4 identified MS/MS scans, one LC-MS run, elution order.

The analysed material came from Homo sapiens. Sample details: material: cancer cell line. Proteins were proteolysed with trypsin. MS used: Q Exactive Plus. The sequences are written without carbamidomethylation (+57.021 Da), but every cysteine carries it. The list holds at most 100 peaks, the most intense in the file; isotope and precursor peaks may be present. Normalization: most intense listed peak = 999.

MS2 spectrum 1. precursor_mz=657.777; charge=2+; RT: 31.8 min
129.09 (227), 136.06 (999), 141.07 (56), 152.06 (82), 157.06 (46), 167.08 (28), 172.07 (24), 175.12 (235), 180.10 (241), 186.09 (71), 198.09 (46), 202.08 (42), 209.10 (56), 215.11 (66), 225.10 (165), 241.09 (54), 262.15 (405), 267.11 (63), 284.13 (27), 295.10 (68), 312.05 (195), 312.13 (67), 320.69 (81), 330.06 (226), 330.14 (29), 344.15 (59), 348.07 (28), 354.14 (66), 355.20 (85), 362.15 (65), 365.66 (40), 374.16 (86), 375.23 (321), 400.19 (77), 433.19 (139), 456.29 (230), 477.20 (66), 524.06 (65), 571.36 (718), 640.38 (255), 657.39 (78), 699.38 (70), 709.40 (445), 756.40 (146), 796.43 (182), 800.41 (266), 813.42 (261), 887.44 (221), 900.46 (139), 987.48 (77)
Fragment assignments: 175.12 = y1; 262.15 = y2; 375.23 = y3; 571.36 = y5; 186.09 = b3; 330.14 = b5; 456.29 = y4-H2O; 640.38 = y6-H3PO4; 320.69 = y6-H3PO4(2+); 800.41 = y7-H3PO4; 887.44 = y8-H3PO4; 225.10 = b4-H2O; 312.13 = b5-H2O; 172.07 = internal GGG; 202.08 = internal GGS
Suggested sequence: AGGGSSCS[Phospho]PVLSR 99%
Molecular formula: C48H84N17O22PS; Calculated mass: 1313.5435 Da; Intensity explained: 40%; Precursor neutral mass: 1313.539 Da

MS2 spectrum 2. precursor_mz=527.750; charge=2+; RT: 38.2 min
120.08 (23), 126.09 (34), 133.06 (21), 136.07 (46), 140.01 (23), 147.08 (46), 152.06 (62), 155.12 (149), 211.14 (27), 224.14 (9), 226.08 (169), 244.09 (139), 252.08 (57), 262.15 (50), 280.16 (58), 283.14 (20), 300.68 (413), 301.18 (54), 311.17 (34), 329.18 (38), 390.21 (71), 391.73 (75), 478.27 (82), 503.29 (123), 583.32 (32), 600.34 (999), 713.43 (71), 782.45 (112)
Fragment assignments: 262.15 = y2; 390.21 = y3; 503.29 = y4; 600.34 = y5; 300.68 = y5(2+); 713.43 = y6; 583.32 = y5-NH3; 782.45 = y7-H3PO4; 391.73 = y7-H3PO4(2+); 244.09 = b3-H3PO4; 147.08 = a2; 211.14 = internal LP; 311.17 = internal LQS-H2O; 329.18 = internal LQS; 301.18 = y5(2+) 13C
Suggested sequence: SSS[Phospho]LPLQSR 90%
Molecular formula: C40H72N13O18P; Calculated mass: 1053.4856 Da; Intensity explained: 75%; Precursor neutral mass: 1053.485 Da

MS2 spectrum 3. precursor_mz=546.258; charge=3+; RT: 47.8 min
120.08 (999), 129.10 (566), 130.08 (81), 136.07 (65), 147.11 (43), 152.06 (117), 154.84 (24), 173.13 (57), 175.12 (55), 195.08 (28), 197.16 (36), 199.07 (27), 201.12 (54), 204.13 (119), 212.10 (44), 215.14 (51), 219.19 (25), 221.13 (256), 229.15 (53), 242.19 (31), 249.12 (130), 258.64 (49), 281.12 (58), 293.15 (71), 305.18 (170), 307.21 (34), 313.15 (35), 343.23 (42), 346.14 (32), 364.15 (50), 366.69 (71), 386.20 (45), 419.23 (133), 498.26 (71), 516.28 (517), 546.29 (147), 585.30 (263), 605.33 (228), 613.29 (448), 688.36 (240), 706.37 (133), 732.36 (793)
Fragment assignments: 147.11 = y1; 204.13 = y2; 305.18 = y3; 419.23 = y4; 516.28 = y5; 258.64 = y5(2+); 242.19 = b2; 343.23 = b3; 605.33 = b5; 706.37 = b6; 129.10 = y1-H2O; 130.08 = y1-NH3; 498.26 = y5-H2O; 585.30 = y6-H3PO4; 293.15 = y6-H3PO4(2+); 732.36 = y7-H3PO4; 366.69 = y7-H3PO4(2+); 688.36 = b6-H2O; 212.10 = internal PN; 215.14 = internal LT; 221.13 = internal TF-CO; 249.12 = internal TF; 313.15 = internal PNT; 346.14 = internal TFD-H2O; 364.15 = internal TFD; 120.08 = imm. F
Suggested sequence: KLTFDTTFS[Phospho]PNTGK 99%
Molecular formula: C70H110N17O26P; Calculated mass: 1635.7546 Da; Intensity explained: 80%; Precursor neutral mass: 1635.752 Da

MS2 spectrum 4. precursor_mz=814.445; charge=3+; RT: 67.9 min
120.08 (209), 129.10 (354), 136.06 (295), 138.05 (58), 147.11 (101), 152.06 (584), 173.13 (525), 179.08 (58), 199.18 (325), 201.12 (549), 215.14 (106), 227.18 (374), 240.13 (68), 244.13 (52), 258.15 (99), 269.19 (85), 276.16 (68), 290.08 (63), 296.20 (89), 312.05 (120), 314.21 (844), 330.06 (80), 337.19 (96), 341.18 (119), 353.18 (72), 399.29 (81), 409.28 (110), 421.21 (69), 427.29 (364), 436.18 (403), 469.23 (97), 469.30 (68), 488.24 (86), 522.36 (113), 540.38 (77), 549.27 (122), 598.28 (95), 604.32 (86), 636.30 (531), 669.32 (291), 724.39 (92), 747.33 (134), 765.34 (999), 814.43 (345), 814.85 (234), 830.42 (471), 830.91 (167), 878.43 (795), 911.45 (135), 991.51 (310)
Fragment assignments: 147.11 = y1; 276.16 = y2; 436.18 = y3; 549.27 = y4; 636.30 = y5; 765.34 = y6; 878.43 = y7; 991.51 = y8; 830.42 = y14(2+); 201.12 = b2; 314.21 = b3; 427.29 = b4; 540.38 = b5; 129.10 = y1-H2O; 258.15 = y2-H2O; 747.33 = y6-H2O; 296.20 = b3-H2O; 409.28 = b4-H2O; 522.36 = b5-H2O; 173.13 = a2; 199.18 = internal LL-CO; 227.18 = internal LL; 244.13 = internal DK; 290.08 = internal CE; 341.18 = internal PDK; 598.28 = internal PDKQE; 669.32 = internal PDKQEA; 830.91 = y14(2+) 13C
Suggested sequence: SLLLILEPDKQEALIESLCEK 99%
Molecular formula: C108H185N25O36S; Calculated mass: 2440.3135 Da; Intensity explained: 73%; Precursor neutral mass: 2440.313 Da